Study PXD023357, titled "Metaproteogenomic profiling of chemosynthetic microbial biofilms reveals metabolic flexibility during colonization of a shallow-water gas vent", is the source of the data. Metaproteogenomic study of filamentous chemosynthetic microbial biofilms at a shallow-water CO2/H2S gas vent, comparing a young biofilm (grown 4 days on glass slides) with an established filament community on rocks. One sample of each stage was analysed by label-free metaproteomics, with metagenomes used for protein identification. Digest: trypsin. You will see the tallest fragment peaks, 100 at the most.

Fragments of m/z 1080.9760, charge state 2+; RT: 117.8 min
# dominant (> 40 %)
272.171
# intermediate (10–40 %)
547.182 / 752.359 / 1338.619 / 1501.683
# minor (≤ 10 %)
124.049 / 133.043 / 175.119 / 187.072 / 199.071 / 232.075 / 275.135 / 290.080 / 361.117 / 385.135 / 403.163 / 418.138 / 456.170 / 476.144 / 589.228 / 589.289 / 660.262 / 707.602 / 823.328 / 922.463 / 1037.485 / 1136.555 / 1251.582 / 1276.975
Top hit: ADAC[+57.0215]EIYSDVDGIYTTDPR
Match confidence: 99%
Mods: carbamidomethylation on C4
Calculated mass: 2159.9317 Da
Precursor error: +2.6 ppm
Backbone bonds with an ion: 13 of 18
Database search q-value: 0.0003
Measured neutral mass: 2159.937 Da
Residues whose order the peaks leave open: A1-D2, A3-C4, G12-I13, T15-D17
Peak labels:
immonium C(cam) 133.043
y1 175.119
b2 187.072
internal AC[+57.0215] 232.075
y2 272.171
internal C[+57.0215]E 290.080
internal AC[+57.0215]E 361.117
internal C[+57.0215]EI 403.163
b4 418.138
internal DAC[+57.0215]E 476.144
b5 547.182
y5 589.289
b6 660.262
y6 752.359
b7 823.328
y8 922.463
y9 1037.485
y10 1136.555
y11 1251.582
y12 1338.619
y13 1501.683